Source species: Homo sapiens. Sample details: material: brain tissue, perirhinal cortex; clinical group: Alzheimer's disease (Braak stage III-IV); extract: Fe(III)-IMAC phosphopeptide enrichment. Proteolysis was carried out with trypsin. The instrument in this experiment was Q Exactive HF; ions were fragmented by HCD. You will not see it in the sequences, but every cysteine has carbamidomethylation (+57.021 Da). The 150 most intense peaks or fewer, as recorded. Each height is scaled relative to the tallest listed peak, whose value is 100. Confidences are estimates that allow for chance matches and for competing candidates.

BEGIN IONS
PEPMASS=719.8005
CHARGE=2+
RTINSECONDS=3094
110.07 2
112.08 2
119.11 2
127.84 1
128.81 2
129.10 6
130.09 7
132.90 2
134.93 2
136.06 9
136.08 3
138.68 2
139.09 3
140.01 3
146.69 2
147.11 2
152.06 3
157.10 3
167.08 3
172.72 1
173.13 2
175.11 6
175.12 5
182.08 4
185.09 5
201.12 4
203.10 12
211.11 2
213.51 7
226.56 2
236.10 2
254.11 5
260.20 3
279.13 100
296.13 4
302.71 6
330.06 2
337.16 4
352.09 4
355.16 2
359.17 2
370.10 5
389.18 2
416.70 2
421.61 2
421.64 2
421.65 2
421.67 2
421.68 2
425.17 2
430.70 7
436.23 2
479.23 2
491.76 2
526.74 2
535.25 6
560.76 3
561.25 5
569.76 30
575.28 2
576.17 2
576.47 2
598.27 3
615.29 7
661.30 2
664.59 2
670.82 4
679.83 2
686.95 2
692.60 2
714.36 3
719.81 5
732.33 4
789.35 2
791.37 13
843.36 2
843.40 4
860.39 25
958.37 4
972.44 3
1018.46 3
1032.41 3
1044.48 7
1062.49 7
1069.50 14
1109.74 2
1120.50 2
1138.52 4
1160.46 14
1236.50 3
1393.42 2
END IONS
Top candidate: TTS[Phospho]PEEVHAQPY (high)
Mods: phosphorylation on S3
Molecular formula: C59H88N15O25P
Monoisotopic mass: 1437.5813 Da
Error: +3.5 ppm
Matched intensity: 53%
Bond coverage: 9 of 11
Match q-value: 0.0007
Protein: Ubiquitin carboxyl-terminal hydrolase 11 (USP11, P51784)
Position in protein: 731-742
Taxon: Homo sapiens
Precursor neutral mass: 1437.586 Da
Order taken from the database: H8-A9
Fragment assignments:
  110.07 H immonium
  136.08 Y immonium
  175.11 a(2)
  182.08 y(1)
  185.09 b(2)-H2O
  203.10 b(2)
  279.13 y(2)
  337.16 HAQ internal
  352.09 b(3)-H2O
  370.10 b(3)
  389.18 y(3)-H2O
  436.23 VHAQ internal
  526.74 y(9)-NH3^2
  535.25 y(9)^2
  569.76 y(10)-H3PO4^2
  615.29 y(5)
  714.36 y(6)
  843.40 y(7)
  972.44 y(8)
  1032.41 b(9)
  1062.49 b(10)-H3PO4
  1069.50 y(9)
  1138.52 y(10)-H3PO4
  1160.46 b(10)
  1236.50 y(10)